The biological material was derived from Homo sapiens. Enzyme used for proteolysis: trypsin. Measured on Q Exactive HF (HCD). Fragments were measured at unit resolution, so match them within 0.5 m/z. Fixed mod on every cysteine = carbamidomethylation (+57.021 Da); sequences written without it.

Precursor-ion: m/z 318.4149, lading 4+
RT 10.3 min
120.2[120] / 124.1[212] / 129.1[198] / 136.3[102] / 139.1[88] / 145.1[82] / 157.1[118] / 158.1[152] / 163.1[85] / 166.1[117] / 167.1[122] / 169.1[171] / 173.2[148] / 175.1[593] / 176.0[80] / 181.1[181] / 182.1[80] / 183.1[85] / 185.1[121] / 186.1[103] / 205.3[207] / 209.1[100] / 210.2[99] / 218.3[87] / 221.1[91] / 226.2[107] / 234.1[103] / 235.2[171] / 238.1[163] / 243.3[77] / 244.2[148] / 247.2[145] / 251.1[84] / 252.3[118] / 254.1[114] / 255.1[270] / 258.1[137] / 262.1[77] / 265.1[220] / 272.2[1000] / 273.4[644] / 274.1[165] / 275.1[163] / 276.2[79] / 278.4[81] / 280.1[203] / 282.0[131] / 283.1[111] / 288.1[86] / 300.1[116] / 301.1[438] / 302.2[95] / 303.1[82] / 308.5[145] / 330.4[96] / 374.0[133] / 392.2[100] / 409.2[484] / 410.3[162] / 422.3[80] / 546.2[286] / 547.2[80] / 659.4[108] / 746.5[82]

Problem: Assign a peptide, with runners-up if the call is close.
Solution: NAQNPSLHHPR (secure, 98%)

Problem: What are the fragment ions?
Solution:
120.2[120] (?) / 124.1[212] (?) / 129.1[198] (?) / 136.3[102] (?) / 139.1[88] (?) / 145.1[82] (?) / 157.1[118] (?) / 158.1[152] (?) / 163.1[85] (?) / 166.1[117] (?) / 167.1[122] (?) / 169.1[171] (b2-NH3) / 173.2[148] (?) / 175.1[593] (y1) / 176.0[80] (?) / 181.1[181] (?) / 182.1[80] (?) / 183.1[85] (?) / 185.1[121] (?) / 186.1[103] (?) / 205.3[207] (?) / 209.1[100] (?) / 210.2[99] (?) / 218.3[87] (?) / 221.1[91] (?) / 226.2[107] (?) / 234.1[103] (?) / 235.2[171] (?) / 238.1[163] (?) / 243.3[77] (?) / 244.2[148] (?) / 247.2[145] (?) / 251.1[84] (?) / 252.3[118] (?) / 254.1[114] (y2-H2O or b5-H2O^2) / 255.1[270] (?) / 258.1[137] (?) / 262.1[77] (?) / 265.1[220] (?) / 272.2[1000] (y2) / 273.4[644] (?) / 274.1[165] (?) / 275.1[163] (?) / 276.2[79] (?) / 278.4[81] (?) / 280.1[203] (?) / 282.0[131] (?) / 283.1[111] (?) / 288.1[86] (?) / 300.1[116] (?) / 301.1[438] (?) / 302.2[95] (?) / 303.1[82] (?) / 308.5[145] (?) / 330.4[96] (y5^2) / 374.0[133] (y6^2) / 392.2[100] (?) / 409.2[484] (y3) / 410.3[162] (y3 M+1) / 422.3[80] (y7^2) / 546.2[286] (y4) / 547.2[80] (y4 M+1) / 659.4[108] (y5) / 746.5[82] (y6)

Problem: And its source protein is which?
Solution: E3 ubiquitin-protein ligase UBR5 (UBR5, O95071), residues 403 to 413.

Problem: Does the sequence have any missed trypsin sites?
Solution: The peptide contains none.

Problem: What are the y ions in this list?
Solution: y1, y2, y3, y4, y5, y6 and y7.